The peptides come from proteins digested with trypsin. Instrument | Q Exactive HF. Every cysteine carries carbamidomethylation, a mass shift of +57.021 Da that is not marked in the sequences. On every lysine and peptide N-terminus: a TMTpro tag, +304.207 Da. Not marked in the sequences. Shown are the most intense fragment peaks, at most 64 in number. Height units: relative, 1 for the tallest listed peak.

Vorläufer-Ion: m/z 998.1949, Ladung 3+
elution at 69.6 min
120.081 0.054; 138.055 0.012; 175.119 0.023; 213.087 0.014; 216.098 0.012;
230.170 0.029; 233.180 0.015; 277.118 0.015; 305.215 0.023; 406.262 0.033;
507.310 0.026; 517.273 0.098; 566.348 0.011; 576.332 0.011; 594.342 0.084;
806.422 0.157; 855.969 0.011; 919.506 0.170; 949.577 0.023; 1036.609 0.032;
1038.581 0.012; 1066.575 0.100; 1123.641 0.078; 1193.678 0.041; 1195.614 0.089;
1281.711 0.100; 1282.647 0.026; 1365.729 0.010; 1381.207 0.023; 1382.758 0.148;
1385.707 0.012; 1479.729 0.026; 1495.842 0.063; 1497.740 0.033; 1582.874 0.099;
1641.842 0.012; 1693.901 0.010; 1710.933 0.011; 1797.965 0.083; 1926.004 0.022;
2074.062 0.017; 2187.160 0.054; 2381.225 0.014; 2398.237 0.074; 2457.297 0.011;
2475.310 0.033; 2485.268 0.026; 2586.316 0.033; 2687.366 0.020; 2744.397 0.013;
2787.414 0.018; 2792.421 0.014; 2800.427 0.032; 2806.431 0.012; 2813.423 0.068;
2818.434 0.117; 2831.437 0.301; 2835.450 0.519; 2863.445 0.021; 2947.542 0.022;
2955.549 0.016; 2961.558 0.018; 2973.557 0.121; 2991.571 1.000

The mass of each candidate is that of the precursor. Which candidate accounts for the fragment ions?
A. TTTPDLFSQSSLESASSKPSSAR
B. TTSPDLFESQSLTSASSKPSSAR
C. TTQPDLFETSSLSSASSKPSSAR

Choose B, TTSPDLFESQSLTSASSKPSSAR. The matched b and y ions number 9 for A, 23 for B and 9 for C.

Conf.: 0.99
Peak labels: 120.081: imm(F); 175.119: y1; 213.087: internal PD; 216.098: internal SQ; 277.118: internal FE; 305.215: whole tag; 406.262: b1; 507.310: b2; 517.273: y5; 566.348: a3; 576.332: b3-H2O; 594.342: b3; 806.422: b5; 855.969: y14++; 919.506: b6; 949.577: y6; 1036.609: y7; 1038.581: a7; 1066.575: b7; 1123.641: y8; 1195.614: b8; 1281.711: y10; 1282.647: b9; 1365.729: y11-NH3; 1382.758: y11; 1479.729: b11-H2O; 1495.842: y12; 1497.740: b11; 1582.874: y13; 1693.901: y14-NH3; 1710.933: y14; 1797.965: y15; 2074.062: y17; 2187.160: y18; 2381.225: y20-H2O